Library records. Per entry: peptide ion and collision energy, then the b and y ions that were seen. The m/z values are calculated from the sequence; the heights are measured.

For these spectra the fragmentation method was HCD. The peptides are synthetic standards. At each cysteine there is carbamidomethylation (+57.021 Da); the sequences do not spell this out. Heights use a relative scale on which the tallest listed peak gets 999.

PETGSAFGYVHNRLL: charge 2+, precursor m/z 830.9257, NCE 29
• 227.103 → 769 <b2>
• 328.150 → 330 <b3>
• 385.172 → 120 <b4>
• 401.287 → 150 <y3>
• 472.204 → 120 <b5>
• 486.275 → 30 <y8++>
• 515.330 → 450 <y4>
• 543.241 → 150 <b6>
• 559.809 → 80 <y9++>
• 595.327 → 50 <y10++>
• 638.844 → 70 <y11++>
• 652.389 → 759 <y5>
• 667.354 → 130 <y12++>
• 690.309 → 120 <b7>
• 708.836 → 340 <b13++>
• 717.878 → 769 <y13++>
• 747.331 → 30 <b8>
• 765.378 → 380 <b14++>
• 782.399 → 270 <y14++>
• 910.394 → 90 <b9>
• 914.521 → 280 <y7>
• 971.542 → 999 <y8>
• 1009.463 → 100 <b10>
• 1118.611 → 819 <y9>
• 1146.521 → 130 <b11>
• 1189.648 → 400 <y10>
• 1260.564 → 50 <b12>
• 1276.680 → 240 <y11>
• 1333.701 → 390 <y12>
• 1434.749 → 659 <y13>
• 1563.791 → 120 <y14>

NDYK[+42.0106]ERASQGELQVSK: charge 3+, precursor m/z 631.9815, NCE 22
• 147.113 → 20 <y1>
• 230.077 → 290 <b2>
• 234.145 → 50 <y2>
• 333.213 → 20 <y3>
• 393.140 → 120 <b3>
• 424.698 → 40 <b6++>
• 444.743 → 40 <y8++>
• 460.217 → 50 <b7++>
• 461.272 → 20 <y4>
• 488.259 → 40 <y9++>
• 503.733 → 70 <b8++>
• 523.777 → 20 <y10++>
• 563.246 → 70 <b4>
• 567.762 → 100 <b9++>
• 574.356 → 60 <y5>
• 596.273 → 20 <b10++>
• 601.828 → 130 <y11++>
• 660.794 → 30 <b11++>
• 666.349 → 430 <y12++>
• 692.289 → 20 <b5>
• 703.398 → 40 <y6>
• 717.336 → 20 <b12++>
• 751.402 → 629 <y13++>
• 760.420 → 250 <y7>
• 781.366 → 20 <b13++>
• 830.900 → 20 <b14++>
• 832.934 → 999 <y14++>
• 874.416 → 20 <b15++>
• 888.479 → 70 <y8>
• 890.447 → 170 <y15++>
• 919.427 → 30 <b7>
• 975.511 → 40 <y9>
• 1006.459 → 20 <b8>
• 1046.548 → 20 <y10>

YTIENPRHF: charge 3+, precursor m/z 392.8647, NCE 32
• 166.086 → 200 <y1>
• 265.118 → 50 <b2>
• 278.653 → 70 <y4++>
• 303.145 → 150 <y2>
• 335.675 → 50 <y5++>
• 400.196 → 40 <y6++>
• 456.738 → 90 <y7++>
• 459.246 → 40 <y3>
• 556.299 → 569 <y4>
• 670.342 → 490 <y5>
• 799.385 → 999 <y6>

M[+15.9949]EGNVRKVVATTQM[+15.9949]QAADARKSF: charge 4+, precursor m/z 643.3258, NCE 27
• 166.086 → 300 <y1>
• 416.211 → 100 <b7++>
• 465.745 → 100 <b8++>
• 515.279 → 200 <b9++>
• 526.597 → 200 <b14+++>
• 550.798 → 200 <b10++>
• 570.777 → 100 <y10++>
• 592.963 → 200 <b16+++>
• 608.352 → 200 <y5>
• 623.328 → 999 <y17+++>
• 634.806 → 300 <y11++>
• 715.875 → 200 <b13++>
• 723.378 → 200 <y6>
• 735.854 → 300 <y13++>
• 765.406 → 400 <y21+++>
• 771.372 → 300 <y14++>
• 773.395 → 100 <b21+++>
• 789.392 → 200 <b14++>
• 794.416 → 400 <y7>
• 802.406 → 200 <b22+++>
• 808.420 → 200 <y22+++>
• 820.907 → 300 <y15++>
• 865.453 → 300 <y8>

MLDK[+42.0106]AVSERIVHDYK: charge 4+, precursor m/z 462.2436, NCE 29
• 147.113 → 170 <y1>
• 245.132 → 150 <b2>
• 281.635 → 20 <y4++>
• 310.176 → 769 <y2>
• 358.187 → 20 <b9+++>
• 360.159 → 30 <b3>
• 382.868 → 20 <y9+++>
• 415.891 → 30 <y10+++>
• 425.203 → 120 <y3>
• 465.761 → 20 <y7++>
• 496.272 → 120 <y12+++>
• 530.264 → 130 <b4>
• 534.614 → 110 <y13+++>
• 536.776 → 30 <b9++>
• 562.262 → 110 <y4>
• 572.309 → 190 <y14+++>
• 573.799 → 789 <y9++>
• 601.301 → 80 <b5>
• 623.333 → 549 <y10++>
• 658.852 → 999 <y11++>
• 661.330 → 20 <y5>
• 743.904 → 250 <y12++>
• 801.418 → 370 <y13++>
• 1146.590 → 20 <y9>